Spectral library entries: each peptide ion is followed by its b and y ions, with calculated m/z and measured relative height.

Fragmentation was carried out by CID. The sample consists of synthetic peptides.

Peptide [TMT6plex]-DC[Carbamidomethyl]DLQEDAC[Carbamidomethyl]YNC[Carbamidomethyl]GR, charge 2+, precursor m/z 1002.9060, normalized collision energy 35
345.197 8 b1
392.171 1 y3
505.228 4 b2
506.214 4 y4
620.255 66 b3
669.277 7 y5
733.339 12 b4
829.308 8 y6
830.811 2 y13^2+
861.397 17 b5
900.345 100 y7
990.440 10 b6
1015.372 13 y8
1105.467 80 b7
1144.415 12 y9
1176.504 11 b8
1272.473 7 y10
1336.535 7 b9
1385.557 47 y11
1499.598 4 b10
1500.584 5 y12
1613.641 3 b11
1660.615 10 y13
1830.693 3 b13

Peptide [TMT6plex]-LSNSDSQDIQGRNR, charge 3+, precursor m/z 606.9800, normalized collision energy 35
175.119 1 y1
289.162 3 y2
315.675 5 y5^2+
343.254 7 b1
372.217 80 y6^2+
429.731 3 y7^2+
430.286 5 b2
493.760 1 y8^2+
502.284 3 y4
537.276 100 y9^2+
544.329 7 b3
630.343 3 y5
631.361 6 b4
638.305 2 y11^2+
695.327 2 y12^2+
738.843 15 y13^2+
743.427 4 y6
746.388 82 b5
765.889 5 b12^2+
822.911 26 b13^2+
833.420 28 b6
858.454 1 y7
961.479 3 b7
1073.545 2 y9
1076.506 30 b8
1189.590 2 b9

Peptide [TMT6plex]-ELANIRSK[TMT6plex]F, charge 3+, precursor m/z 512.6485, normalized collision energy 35
166.086 1 y1
359.213 7 b1
383.742 2 y4^2+
440.284 8 y5^2+
463.785 100 b6^2+
472.297 11 b2
497.306 4 y6^2+
507.301 2 b7^2+
523.344 8 y2
532.824 5 y7^2+
543.334 13 b3
589.366 27 y8^2+
610.376 32 y3
657.377 31 b4
770.461 5 b5

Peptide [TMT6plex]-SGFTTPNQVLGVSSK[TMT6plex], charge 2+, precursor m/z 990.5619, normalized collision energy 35
317.202 3 b1
374.224 5 b2
376.276 8 y1
463.308 16 y2
521.292 22 b3
523.824 1 y8^2+
550.340 45 y3
580.845 1 y9^2+
622.340 30 b4
629.372 3 y10^2+
649.408 9 y4
679.896 4 y11^2+
706.430 54 y5
723.387 56 b5
803.954 1 y13^2+
819.514 52 y6
820.440 13 b6
918.582 21 y7
934.483 9 b7
1046.641 5 y8
1062.542 23 b8
1160.684 6 y9
1161.610 30 b9
1257.736 100 y10
1274.694 26 b10
1331.716 13 b11
1358.784 18 y11
1430.784 25 b12
1459.832 14 y12
1517.816 6 b13
1604.848 2 b14
1606.900 2 y13
1663.922 5 y14

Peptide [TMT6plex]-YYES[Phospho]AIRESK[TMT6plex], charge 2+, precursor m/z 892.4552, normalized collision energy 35
376.276 11 y1
393.234 9 b1
463.308 10 y2
556.297 8 b2
592.350 8 y3
685.339 38 b3
696.342 2 y9^2+
704.821 7 b9^2+
748.451 10 y4
852.338 100 b4
861.536 7 y5
932.573 19 y6
1036.459 4 b6
1099.571 13 y7
1192.560 4 b7
1321.603 7 b8
1391.677 4 y9
1408.635 2 b9

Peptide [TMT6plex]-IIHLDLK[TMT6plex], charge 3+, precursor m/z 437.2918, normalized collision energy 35
297.202 49 b3^2+
343.254 3 b1
353.744 19 b4^2+
359.239 6 y4^2+
376.276 32 y1
411.258 100 b5^2+
427.768 3 y5^2+
456.338 35 b2
467.800 11 b6^2+
489.360 48 y2
593.397 48 b3
604.387 62 y3
717.471 15 y4
821.508 1 b5

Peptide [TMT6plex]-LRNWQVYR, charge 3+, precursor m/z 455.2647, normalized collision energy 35
169.595 4 y2^2+
175.119 27 y1
219.129 2 y3^2+
250.181 28 b2^2+
283.158 1 y4^2+
307.203 21 b3^2+
338.182 24 y2
343.254 8 b1
376.198 3 y5^2+
400.242 13 b4^2+
433.219 13 y6^2+
437.251 91 y3
464.272 54 b5^2+
511.270 2 y7^2+
513.806 95 b6^2+
565.309 40 y4
595.338 100 b7^2+
613.398 3 b3
751.389 19 y5
799.478 2 b4
865.432 11 y6
927.536 5 b5
1026.605 2 b6

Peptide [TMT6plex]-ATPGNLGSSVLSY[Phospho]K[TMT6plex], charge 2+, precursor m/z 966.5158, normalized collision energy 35
301.207 7 b1
376.276 12 y1
402.255 26 b2
499.308 3 b3
556.329 4 b4
575.291 1 y8^2+
619.305 9 y2
670.372 20 b5
688.855 2 y10^2+
706.337 22 y3
717.366 4 y11^2+
765.892 10 y12^2+
783.456 17 b6
816.416 11 y13^2+
819.422 23 y4
840.478 11 b7
918.490 100 y5
927.510 78 b8
1005.522 10 y6
1014.542 5 b9
1092.554 8 y7
1113.610 15 b10
1149.575 23 y8
1226.694 14 b11
1262.660 12 y9
1313.726 7 b12
1376.702 6 y10
1433.724 13 y11
1530.777 43 y12
1556.756 2 b13
1631.824 4 y13

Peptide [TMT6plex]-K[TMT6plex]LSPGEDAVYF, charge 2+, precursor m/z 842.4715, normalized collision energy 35
329.150 1 y2
535.834 5 b6^2+
587.428 3 b1
593.348 54 b7^2+
628.866 47 b8^2+
678.400 100 b9^2+
700.512 3 b2
759.932 44 b10^2+
787.544 8 b3
897.399 4 y8
984.431 1 y9
1070.661 1 b6
1185.688 2 b7
1256.725 2 b8
1355.793 6 b9

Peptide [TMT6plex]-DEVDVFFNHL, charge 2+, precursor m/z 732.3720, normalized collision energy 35
269.161 11 y2
345.197 6 b1
383.204 5 y3
446.222 1 y7^2+
474.240 6 b2
530.272 7 y4
573.308 6 b3
666.825 100 b9^2+
677.341 12 y5
688.335 59 b4
776.409 23 y6
787.404 29 b5
891.436 2 y7
934.472 37 b6
990.504 3 y8
1081.540 29 b7
1119.547 2 y9
1195.583 63 b8

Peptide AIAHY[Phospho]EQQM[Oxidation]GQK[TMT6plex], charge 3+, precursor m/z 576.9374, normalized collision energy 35
185.128 1 b2
252.671 2 y2^2+
281.182 2 y3^2+
354.699 34 y4^2+
376.276 78 y1
383.152 2 b6^2+
393.224 2 b4
418.729 15 y5^2+
447.181 11 b7^2+
482.758 5 y6^2+
504.334 31 y2
511.211 45 b8^2+
547.279 6 y7^2+
561.356 100 y3
584.728 31 b9^2+
613.239 32 b10^2+
636.254 3 b5
668.794 25 y8^2+
677.268 51 b11^2+
708.391 15 y4
737.323 2 y9^2+
765.297 10 b6
772.842 10 y10^2+
836.450 1 y5
893.355 27 b7
1021.414 23 b8
1168.449 1 b9
1225.471 1 b10

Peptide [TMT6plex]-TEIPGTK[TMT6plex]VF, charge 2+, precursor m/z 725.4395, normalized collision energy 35
331.218 5 b1
460.260 57 b2
573.345 48 b3
593.366 24 b7^2+
622.413 3 y3
642.900 39 b8^2+
670.397 1 b4
780.482 4 y5
828.466 2 b6
877.534 100 y6
990.619 18 y7
1119.661 7 y8